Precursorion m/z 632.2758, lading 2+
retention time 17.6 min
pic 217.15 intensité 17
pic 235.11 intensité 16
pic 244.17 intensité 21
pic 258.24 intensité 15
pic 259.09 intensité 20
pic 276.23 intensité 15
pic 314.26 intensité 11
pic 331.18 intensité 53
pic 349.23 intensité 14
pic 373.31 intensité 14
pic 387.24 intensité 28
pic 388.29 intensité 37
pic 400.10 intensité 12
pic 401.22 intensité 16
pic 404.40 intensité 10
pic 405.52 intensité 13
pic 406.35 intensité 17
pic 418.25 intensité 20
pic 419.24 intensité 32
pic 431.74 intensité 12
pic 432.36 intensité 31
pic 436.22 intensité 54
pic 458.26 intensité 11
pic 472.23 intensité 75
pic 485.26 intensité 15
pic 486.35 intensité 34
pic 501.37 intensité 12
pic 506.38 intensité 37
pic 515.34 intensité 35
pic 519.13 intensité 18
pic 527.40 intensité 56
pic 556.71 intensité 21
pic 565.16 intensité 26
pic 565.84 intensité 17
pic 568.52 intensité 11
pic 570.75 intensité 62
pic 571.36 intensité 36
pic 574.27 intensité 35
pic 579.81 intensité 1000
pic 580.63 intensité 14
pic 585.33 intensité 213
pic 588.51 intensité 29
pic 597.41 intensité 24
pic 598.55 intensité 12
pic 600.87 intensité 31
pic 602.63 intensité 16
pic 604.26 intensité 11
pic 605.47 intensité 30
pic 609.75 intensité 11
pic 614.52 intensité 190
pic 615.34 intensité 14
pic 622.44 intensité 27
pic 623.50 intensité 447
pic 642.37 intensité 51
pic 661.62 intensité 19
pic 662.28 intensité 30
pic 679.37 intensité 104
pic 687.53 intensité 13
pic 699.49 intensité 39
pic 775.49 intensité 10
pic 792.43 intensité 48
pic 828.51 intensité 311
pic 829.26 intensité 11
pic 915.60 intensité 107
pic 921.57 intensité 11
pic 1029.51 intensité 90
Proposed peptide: [+57.0215]-REEIGGESNES
Estimated confidence: fair
Peak annotations:
m/z 331.18: y_3-H2O
m/z 418.25: y_4-H2O
m/z 419.24: y_4-NH3
m/z 436.22: y_4
m/z 472.23: b_3
m/z 565.16: y_5
m/z 579.81: b_10 2+
m/z 585.33: b_4
m/z 622.44: y_6
m/z 623.50: p-H2O 2+
m/z 642.37: b_5
m/z 662.28: y_7-NH3
m/z 679.37: y_7
m/z 699.49: b_6
m/z 792.43: y_8
m/z 828.51: b_7
m/z 915.60: b_8
m/z 1029.51: b_9

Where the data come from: Organism of origin: Bacillus subtilis subsp. subtilis str. 168. The sample: strain: 168 trp+; material: cells; extract: trypsin digest; method: LTQ Orbitrap Elite, CID. Proteolytic enzyme: trypsin. Fragmentation by CID. The fragment scans are low resolution (about ±0.5 m/z).